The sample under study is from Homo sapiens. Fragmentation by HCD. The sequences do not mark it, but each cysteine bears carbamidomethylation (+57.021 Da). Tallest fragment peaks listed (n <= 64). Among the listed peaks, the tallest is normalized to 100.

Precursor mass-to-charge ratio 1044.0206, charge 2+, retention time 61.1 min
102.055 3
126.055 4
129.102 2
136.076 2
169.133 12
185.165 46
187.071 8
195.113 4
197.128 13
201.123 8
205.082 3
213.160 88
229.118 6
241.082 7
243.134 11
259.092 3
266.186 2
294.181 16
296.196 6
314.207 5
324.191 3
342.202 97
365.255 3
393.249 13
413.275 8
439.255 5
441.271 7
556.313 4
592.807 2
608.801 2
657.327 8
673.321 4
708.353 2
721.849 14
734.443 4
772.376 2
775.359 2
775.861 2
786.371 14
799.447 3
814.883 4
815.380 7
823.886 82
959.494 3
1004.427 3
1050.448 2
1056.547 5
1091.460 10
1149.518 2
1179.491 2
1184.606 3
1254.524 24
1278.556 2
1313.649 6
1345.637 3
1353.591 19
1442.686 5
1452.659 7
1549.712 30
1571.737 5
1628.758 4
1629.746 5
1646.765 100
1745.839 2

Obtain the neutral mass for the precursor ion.
Take the m/z, subtract 1.00728, multiply what remains by 2, and you get 2086.027 Da.

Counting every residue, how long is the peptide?
Peptide length = 18 residues.

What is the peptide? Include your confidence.
- VLEVPPVVYSRQEQEEEG, 0.99

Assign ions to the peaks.
  102.055 imm E
  136.076 imm Y
  169.133 internal VP-CO
  185.165 a2
  187.071 y2-H2O
  195.113 internal PP
  197.128 internal VP
  201.123 internal EV-CO
  205.082 y2
  213.160 b2
  229.118 internal EV
  241.082 internal EE-H2O
  243.134 internal LE
  259.092 internal EE
  294.181 internal VPP
  296.196 internal PVV
  314.207 a3
  324.191 b3-H2O
  342.202 b3
  393.249 internal VPPV
  413.275 a4
  439.255 internal LEVP
  441.271 b4
  556.313 internal PPVVY
  734.443 b7
  775.359 y13²⁺
  775.861 y13²⁺ iso1
  814.883 y14-H2O²⁺
  815.380 y14-NH3²⁺
  823.886 y14²⁺
  1004.427 y8
  1091.460 y9
  1254.524 y10
  1353.591 y11
  1452.659 y12
  1549.712 y13
  1628.758 y14-H2O
  1629.746 y14-NH3
  1646.765 y14
  1745.839 y15

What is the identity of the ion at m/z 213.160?
m/z 213.160 is assigned as b2, that is, the first 2 residues (VL), charge 1+.

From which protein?
Cytosolic acyl coenzyme A thioester hydrolase (ACOT7, O00154), residues 173 to 190.

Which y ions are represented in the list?
y2, y8, y9, y10, y11, y12, y13, y14 and y15.